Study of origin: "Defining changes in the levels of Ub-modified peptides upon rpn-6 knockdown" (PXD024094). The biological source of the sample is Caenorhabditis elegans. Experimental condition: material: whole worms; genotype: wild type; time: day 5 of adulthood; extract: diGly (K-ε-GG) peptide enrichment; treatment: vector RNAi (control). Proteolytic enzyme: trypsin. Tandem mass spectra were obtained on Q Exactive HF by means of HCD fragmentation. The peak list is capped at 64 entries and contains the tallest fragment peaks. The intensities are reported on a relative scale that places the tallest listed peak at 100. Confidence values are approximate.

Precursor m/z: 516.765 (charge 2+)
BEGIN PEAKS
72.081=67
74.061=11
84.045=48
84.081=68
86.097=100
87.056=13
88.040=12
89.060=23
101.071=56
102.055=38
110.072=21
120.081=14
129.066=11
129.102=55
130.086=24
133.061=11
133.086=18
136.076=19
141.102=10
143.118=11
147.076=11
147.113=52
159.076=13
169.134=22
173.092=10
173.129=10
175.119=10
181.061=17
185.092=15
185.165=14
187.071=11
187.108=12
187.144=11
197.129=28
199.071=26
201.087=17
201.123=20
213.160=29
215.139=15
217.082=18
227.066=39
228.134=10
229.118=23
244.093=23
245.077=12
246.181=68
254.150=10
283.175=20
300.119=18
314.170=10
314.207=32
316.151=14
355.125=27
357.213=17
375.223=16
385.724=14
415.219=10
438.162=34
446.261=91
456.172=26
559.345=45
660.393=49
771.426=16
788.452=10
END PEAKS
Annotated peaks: Imm-V (72.081), Imm-T (74.061), Imm-E-H2O (84.045), Imm-K-NH3 (84.081), Imm-L/I (86.097), Imm-D (88.040), Imm-Q (101.071), a1 (102.055), y1-H2O (129.102), y1-NH3 (130.086), y1 (147.113), int AE-CO (173.092), int TI-CO (187.144), int TI-H2O (197.129), int AE (201.087), int EV-CO (201.123), int TI (215.139), a2 (217.082), b2-H2O (227.066), int EV (229.118), int DQ (244.093), b2 (245.077), y2 (246.181), int IAE (314.170), b3-H2O (355.125), y3-H2O (357.213), y3 (375.223), y7-H2O^2+ (385.724), int TIAE (415.219), y4 (446.261), b4-H2O (456.172), y5 (559.345), y6 (660.393), y7-NH3 (771.426), y7 (788.452)
Peptide candidates: {"EDQTIAEVK": 0.99}
Modified residues: none
Elemental formula: C43H73N11O18
Calculated monoisotopic mass: 1031.5135 Da
Intensity explained: 71%
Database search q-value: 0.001
From protein: UV excision repair protein RAD23 (rad-23, Q23451)
Residues: 21-29
Species: Caenorhabditis elegans
Observed mass: 1031.515 Da
Termini: one end was not made by the enzyme
Order not fixed by the main ion series: E1-D2